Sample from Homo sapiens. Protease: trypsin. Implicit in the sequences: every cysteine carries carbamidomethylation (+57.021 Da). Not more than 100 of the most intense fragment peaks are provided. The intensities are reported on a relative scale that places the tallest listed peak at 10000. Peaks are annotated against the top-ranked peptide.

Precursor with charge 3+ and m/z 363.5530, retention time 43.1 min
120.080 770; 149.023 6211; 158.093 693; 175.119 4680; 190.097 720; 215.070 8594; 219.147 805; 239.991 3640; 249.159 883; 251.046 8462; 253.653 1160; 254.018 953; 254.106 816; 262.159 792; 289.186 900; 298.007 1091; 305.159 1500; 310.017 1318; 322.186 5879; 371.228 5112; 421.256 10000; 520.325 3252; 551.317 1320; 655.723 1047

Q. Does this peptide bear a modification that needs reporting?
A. No reportable modification.

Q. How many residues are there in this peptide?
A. Number of residues: 9.

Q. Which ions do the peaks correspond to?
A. 175.12 y1, 322.19 y2, 421.26 y3, 520.33 y4, 371.23 b3, 158.09 y1-17, 305.16 y2-17, 551.32 b5-18, 120.08 imm F

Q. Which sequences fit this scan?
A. KELPTVVFR - near certain

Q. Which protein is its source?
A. Guanine nucleotide-binding protein-like 3 (GNL3, Q9BVP2), residues 197 to 205.